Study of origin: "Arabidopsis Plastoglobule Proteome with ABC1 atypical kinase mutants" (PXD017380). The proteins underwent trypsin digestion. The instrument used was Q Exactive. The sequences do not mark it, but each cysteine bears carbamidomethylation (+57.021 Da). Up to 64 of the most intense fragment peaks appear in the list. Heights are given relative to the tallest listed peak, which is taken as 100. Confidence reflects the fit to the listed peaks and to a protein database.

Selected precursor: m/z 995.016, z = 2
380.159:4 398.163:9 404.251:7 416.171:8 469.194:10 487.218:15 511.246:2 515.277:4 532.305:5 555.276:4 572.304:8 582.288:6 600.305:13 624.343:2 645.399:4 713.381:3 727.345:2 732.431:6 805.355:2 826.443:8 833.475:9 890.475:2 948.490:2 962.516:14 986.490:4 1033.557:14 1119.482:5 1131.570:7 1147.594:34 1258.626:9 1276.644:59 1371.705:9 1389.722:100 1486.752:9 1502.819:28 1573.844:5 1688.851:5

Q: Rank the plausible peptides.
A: AGATDAILENAETSLQLGSK [confident]

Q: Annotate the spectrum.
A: y4 at 404.251, y5 at 532.305, y6 at 645.399, y7 at 732.431, y8 at 833.475, y9 at 962.516, y10 at 1033.557, y11 at 1147.594, y12 at 1276.644, y13 at 1389.722, y14 at 1502.819, y15 at 1573.844, y16 at 1688.851, b5 at 416.171, b6 at 487.218, b7 at 600.305, b8 at 713.381, y5-NH3 at 515.277, y12-H2O at 1258.626, y13-H2O at 1371.705, b5-H2O at 398.163, b7-H2O at 582.288, a7 at 572.304, parent-NH3^2 at 986.490